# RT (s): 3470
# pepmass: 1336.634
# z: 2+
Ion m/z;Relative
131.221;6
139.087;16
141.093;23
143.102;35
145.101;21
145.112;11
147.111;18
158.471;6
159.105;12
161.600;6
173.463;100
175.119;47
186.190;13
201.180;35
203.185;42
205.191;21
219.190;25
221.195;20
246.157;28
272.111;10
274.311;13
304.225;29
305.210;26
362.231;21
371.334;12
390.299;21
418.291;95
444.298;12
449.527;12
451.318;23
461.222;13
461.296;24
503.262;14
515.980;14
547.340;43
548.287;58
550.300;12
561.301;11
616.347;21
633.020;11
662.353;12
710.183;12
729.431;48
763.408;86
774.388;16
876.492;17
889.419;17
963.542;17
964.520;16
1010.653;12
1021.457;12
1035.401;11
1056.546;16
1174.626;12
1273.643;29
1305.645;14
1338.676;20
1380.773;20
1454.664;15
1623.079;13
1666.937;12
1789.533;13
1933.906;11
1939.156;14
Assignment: [iTRAQ8plex]-LETDISQM[Oxidation]QGEM[Oxidation]EDILQEAR
Est. probability: 0.99
Calculated monoisotopic mass: 2671.2624 Da
Cleavages seen: 10 of 19
Neutral mass: 2671.253 Da
Order taken from the database: T3-D4, Q7-D14, Q17-E18
Peak annotations: b1 at 418.291; b4 at 763.408; y6 at 729.431; y1 at 175.119; b2 at 547.340; y2 at 246.157; y5 at 616.347; a1 at 390.299; b6 at 963.542; b5 at 876.492; y4 at 503.262; b8-CH4SO at 1174.626

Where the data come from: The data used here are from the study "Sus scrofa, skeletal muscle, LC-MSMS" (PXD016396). Sample organism: Sus scrofa domesticus. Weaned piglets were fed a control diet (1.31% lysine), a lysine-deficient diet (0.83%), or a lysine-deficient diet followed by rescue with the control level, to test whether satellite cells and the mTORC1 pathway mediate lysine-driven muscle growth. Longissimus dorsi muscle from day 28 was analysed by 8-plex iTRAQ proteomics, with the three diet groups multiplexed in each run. Recorded for this sample: run type: fraction series; strain: Duroc x Landrace x Large White crossbred; material: longissimus dorsi skeletal muscle; multiplexed diets: control (1.31% lysine), lysine deficiency (0.83% lysine), lysine rescue, pooled reference; fraction: 10. The peptides come from proteins digested with trypsin. Acquired on Orbitrap Fusion with HCD.